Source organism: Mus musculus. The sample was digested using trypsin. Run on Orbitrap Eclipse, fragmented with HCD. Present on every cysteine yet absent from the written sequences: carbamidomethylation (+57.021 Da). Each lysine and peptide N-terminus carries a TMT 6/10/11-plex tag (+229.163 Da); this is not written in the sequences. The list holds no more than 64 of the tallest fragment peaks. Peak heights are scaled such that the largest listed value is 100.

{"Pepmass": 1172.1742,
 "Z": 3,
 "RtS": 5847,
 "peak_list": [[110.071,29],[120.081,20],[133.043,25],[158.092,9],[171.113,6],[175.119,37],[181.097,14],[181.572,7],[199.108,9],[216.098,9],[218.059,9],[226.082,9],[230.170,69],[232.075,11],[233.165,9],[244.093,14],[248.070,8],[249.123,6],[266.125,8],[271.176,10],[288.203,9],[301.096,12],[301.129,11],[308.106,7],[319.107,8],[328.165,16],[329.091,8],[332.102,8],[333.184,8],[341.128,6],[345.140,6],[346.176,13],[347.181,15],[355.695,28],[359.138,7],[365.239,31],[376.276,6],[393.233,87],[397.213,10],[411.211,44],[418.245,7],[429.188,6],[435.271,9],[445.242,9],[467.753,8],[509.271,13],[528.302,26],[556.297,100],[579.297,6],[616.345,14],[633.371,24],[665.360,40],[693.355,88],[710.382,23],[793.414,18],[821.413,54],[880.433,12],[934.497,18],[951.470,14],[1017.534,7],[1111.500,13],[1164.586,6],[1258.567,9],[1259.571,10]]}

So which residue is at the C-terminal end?
R = arginine.

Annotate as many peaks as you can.
110.07 is H immonium; 120.08 is F immonium; 133.04 is C(cam) immonium; 158.09 is y1-NH3; 171.11 is internal-PT-CO; 175.12 is y1; 181.10 is internal-PT-H2O; 199.11 is internal-PT; 216.10 is internal-TN; 218.06 is internal-GC; 226.08 is internal-NE-H2O; 230.17 is whole tag; 232.08 is internal-AC; 244.09 is internal-NE; 248.07 is internal-SC; 249.12 is internal-TF; 266.13 is internal-HQ; 271.18 is y2-NH3; 288.20 is y2; 301.10 is internal-CAS-H2O; 301.13 is internal-YH; 308.11 is internal-FC; 319.11 is internal-CAS; 328.17 is internal-PTF-H2O; 332.10 is internal-CGN; 341.13 is internal-CPT-H2O; 345.14 is internal-TNE; 346.18 is internal-PTF; 347.18 is b3²⁺; 359.14 is internal-CPT; 365.24 is a1; 393.23 is b1; 411.21 is b4²⁺; 418.25 is y3-NH3; 429.19 is internal-YHQ; 435.27 is y3; 467.75 is b5²⁺; 509.27 is b6-H2O²⁺; 528.30 is a2; 556.30 is b2; 616.35 is y5-NH3; 633.37 is y5; 665.36 is a3; 693.36 is b3; 793.41 is a4; 821.41 is b4; 880.43 is y7; 934.50 is b5; 951.47 is y8; 1017.53 is b6-H2O; 1111.50 is y9; 1164.59 is b7; 1258.57 is y10; 1259.57 is y10 M+1

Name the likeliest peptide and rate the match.
* YYHQLTEGCGNEACTNEFCASCPTFLR - high, 99%

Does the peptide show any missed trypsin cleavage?
No site was missed.

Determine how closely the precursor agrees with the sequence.
Error -1.2 ppm vs. calculated m/z 1172.1756.

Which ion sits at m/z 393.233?
The m/z 393.233 peak is b1, meaning the first residue (Y), charge 1+.

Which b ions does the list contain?
b1, b2, b3, b4, b5 and b7.